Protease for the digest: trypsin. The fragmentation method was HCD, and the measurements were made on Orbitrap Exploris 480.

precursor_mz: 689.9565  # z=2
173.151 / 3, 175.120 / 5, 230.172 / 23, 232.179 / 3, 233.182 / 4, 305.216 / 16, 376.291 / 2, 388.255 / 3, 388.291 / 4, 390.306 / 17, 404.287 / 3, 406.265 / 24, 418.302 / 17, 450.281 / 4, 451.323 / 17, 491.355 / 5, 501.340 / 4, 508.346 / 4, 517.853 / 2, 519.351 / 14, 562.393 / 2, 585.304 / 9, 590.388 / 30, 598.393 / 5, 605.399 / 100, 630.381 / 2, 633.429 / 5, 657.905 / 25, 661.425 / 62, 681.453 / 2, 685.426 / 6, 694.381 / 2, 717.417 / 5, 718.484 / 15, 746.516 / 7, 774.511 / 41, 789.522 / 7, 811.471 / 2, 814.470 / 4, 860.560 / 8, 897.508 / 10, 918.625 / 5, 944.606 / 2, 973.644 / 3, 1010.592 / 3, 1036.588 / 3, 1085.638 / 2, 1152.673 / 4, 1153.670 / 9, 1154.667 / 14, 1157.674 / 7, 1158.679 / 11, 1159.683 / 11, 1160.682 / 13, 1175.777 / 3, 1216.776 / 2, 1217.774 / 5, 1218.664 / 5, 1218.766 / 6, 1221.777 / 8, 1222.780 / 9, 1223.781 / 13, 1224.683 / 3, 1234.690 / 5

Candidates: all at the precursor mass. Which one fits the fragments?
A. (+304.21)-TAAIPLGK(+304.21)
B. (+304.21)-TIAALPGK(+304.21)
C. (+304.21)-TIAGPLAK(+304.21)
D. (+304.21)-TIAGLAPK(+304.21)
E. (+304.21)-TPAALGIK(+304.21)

Answer: B

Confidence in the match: 99%
Peak assignments: 305.216 is cleaved tag; 406.265 is b_1; 451.323 is y_1; 491.355 is a_2; 501.340 is b_2-H2O; 508.346 is y_2; 519.351 is b_2; 562.393 is a_3; 590.388 is b_3; 605.399 is y_3; 633.429 is a_4; 661.425 is b_4; 718.484 is y_4; 746.516 is a_5; 774.511 is b_5; 789.522 is y_5; 860.560 is y_6; 973.644 is y_7